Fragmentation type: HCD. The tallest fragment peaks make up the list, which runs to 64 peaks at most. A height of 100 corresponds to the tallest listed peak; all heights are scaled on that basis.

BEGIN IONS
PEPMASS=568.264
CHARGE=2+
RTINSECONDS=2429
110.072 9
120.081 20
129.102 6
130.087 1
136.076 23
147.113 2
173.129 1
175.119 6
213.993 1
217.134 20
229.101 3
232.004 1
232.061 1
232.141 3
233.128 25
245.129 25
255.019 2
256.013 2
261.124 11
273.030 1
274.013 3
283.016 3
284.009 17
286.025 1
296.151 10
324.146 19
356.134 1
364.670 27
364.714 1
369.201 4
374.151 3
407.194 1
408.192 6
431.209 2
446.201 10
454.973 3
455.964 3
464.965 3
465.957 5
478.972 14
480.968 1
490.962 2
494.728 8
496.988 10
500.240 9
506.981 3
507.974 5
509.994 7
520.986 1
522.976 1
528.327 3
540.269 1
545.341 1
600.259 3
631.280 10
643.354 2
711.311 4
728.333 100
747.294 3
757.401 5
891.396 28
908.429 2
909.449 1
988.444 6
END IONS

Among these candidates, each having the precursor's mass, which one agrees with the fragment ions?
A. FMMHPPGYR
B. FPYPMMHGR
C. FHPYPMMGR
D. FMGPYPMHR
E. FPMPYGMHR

Answer: B
Matched ions (b and y): 3 for A, 13 for B, 4 for C, 4 for D and 7 for E.

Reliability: confident
Matched peaks: y6 (728.333), y7 (891.396), y6 2+ (364.670), b2 (245.129), int(PY-CO) (233.128), immonium Y (136.076), a2 (217.134), immonium F (120.081), int(PY) (261.124), y5 (631.280), y7 2+ (446.201), immonium H (110.072), y4 (500.240), y8 2+ (494.728), b3 (408.192), y8 (988.444), y1 (175.119), y6-NH3 (711.311), y3 (369.201), y2 (232.141), int(PM) (229.101)